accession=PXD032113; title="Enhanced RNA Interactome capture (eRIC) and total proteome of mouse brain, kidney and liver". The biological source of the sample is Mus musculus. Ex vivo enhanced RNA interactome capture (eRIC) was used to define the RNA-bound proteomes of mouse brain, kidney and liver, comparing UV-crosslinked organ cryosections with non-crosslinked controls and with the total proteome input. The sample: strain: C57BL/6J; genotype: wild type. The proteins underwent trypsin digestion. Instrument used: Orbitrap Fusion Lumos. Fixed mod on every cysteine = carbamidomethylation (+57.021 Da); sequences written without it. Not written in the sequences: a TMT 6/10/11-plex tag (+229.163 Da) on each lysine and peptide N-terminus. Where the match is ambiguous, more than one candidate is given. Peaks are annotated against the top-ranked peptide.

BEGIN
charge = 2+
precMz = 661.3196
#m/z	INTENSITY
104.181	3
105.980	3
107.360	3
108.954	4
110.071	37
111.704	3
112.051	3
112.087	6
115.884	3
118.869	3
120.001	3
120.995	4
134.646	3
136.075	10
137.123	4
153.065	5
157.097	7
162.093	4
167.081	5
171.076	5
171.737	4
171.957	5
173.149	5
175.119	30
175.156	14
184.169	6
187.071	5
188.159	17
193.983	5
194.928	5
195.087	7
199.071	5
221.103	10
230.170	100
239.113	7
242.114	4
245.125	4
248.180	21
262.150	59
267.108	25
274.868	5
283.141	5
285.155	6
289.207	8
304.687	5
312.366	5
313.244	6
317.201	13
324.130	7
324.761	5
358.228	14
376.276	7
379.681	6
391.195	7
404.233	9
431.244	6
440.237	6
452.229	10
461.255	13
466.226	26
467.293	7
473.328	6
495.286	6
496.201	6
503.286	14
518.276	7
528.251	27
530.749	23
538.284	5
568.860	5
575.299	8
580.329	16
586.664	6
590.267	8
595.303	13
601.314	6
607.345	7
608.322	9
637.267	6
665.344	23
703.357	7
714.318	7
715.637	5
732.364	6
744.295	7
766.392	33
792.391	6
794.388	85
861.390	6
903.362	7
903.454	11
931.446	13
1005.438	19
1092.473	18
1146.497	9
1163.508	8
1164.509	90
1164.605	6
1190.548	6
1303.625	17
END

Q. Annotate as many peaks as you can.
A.
110.071: immonium H
112.087: immonium R-NH3
175.119: y1
230.170: whole tag
245.125: y2-NH3
262.150: y2
289.207: a1
317.201: b1
324.130: internal GQ[+0.9840]H
391.195: y3
404.233: b2
461.255: b3
466.226: b7²⁺
528.251: y4
530.749: b8²⁺
580.329: a4
608.322: b4
665.344: b5
714.318: y6
766.392: a6
794.388: b6
861.390: y7
903.454: a7
931.446: b7
1005.438: y9

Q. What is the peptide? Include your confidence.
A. SSGFGQ[+0.9840]HESR
Confidence in the match: 99%

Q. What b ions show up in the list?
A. b1, b2, b3, b4, b5, b6, b7 and b8.

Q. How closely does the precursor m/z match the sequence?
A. The theoretical m/z is 661.3203, which gives an error of -1.1 ppm.